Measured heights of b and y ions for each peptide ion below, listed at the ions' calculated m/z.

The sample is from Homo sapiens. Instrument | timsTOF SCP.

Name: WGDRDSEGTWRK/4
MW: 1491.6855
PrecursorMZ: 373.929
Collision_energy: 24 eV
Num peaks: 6
303.214 76 y2
359.135 100 b3
489.293 39 y3
590.341 52 y4
647.362 79 y5
717.295 42 b6

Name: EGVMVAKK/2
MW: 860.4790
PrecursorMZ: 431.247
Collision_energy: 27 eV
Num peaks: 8
275.208 55 y2
346.245 45 y3
417.180 45 b4
445.313 51 y4
516.249 26 b5
576.354 63 y5
675.422 100 y6
732.444 56 y7

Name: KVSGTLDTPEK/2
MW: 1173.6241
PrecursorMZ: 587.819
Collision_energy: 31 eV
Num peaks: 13
276.155 100 y2
373.208 81 y3
474.256 97 y4
586.356 78 b6
589.283 54 y5
701.383 99 b7
702.367 86 y6
802.430 59 b8
803.415 71 y7
860.436 85 y8
947.468 93 y9
1028.526 45 b10
1046.536 45 y10

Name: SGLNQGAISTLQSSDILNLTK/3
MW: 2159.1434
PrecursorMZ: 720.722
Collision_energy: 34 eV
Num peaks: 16
248.160 75 y2
361.245 90 y3
475.287 64 y4
500.246 38 b5
557.268 40 b6
559.806 100 y10++
588.372 37 y5
628.305 48 b7
741.389 95 b8
816.483 46 y7
828.421 35 b9
903.515 22 y8
929.469 45 b10
990.547 62 y9
1042.553 52 b11
1118.605 20 y10

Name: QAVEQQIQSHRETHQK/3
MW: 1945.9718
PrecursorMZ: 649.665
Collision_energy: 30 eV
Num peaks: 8
299.171 68 b3
428.214 55 b4
632.331 100 y10++
760.390 96 y12++
824.911 65 y13++
874.445 83 y14++
909.964 62 y15++
1022.513 41 y8

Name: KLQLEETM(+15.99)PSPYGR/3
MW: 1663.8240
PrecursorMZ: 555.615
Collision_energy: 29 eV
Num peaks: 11
370.245 7 b3
395.204 63 y3
483.329 58 b4
492.257 92 y4
495.252 68 b8++
579.289 91 y5
612.372 100 b5
676.341 91 y6
712.330 63 y12++
741.414 32 b6
842.462 70 b7

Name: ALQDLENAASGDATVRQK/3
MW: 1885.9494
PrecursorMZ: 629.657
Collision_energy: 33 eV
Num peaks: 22
313.187 50 b3
428.214 50 b4
431.272 22 y3
437.741 60 y8++
481.257 70 y9++
516.775 36 y10++
530.341 54 y4
541.298 28 b5
552.294 40 y11++
631.389 51 y5
670.341 4 b6
673.837 100 y13++
702.426 50 y6
730.379 57 y14++
787.892 66 y15++
817.453 25 y7
851.921 70 y16++
855.421 51 b8
874.474 29 y8
961.506 13 y9
1032.543 25 y10
1103.580 46 y11

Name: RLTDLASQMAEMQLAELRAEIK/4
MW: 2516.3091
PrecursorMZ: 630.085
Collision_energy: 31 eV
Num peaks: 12
460.277 37 y4
486.267 89 b4
521.816 100 y9++
599.351 33 b5
670.388 41 b6
715.887 60 y12++
751.406 63 y13++
757.420 20 b7
816.926 65 y14++
885.479 31 b8
924.471 76 y16++
1170.684 38 y10

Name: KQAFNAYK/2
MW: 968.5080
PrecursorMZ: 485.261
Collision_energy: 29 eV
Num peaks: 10
310.176 42 y2
328.198 15 b3
381.213 67 y3
475.266 46 b4
495.256 100 y4
642.325 63 y5
660.346 48 b6
713.362 41 y6
823.410 48 b7
841.420 48 y7

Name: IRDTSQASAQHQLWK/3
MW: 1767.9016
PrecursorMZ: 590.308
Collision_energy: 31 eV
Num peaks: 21
333.192 36 y2
356.200 42 y5++
386.701 71 b7++
420.230 100 y6++
430.217 52 b8++
446.276 23 y3
465.736 48 b9++
499.264 56 y8++
529.765 53 b10++
573.299 54 b5
574.335 27 y4
598.812 40 y10++
662.324 87 b12++
701.358 48 b6
711.394 73 y5
718.866 78 b13++
772.395 43 b7
839.452 41 y6
910.489 26 y7
997.521 35 y8
1068.558 6 y9

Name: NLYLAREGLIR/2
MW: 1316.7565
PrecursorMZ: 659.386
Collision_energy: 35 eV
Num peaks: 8
228.134 76 b2
391.198 100 b3
458.309 82 y4
587.351 29 y5
860.462 53 b7
917.484 74 b8
1090.637 42 y9
1143.652 28 b10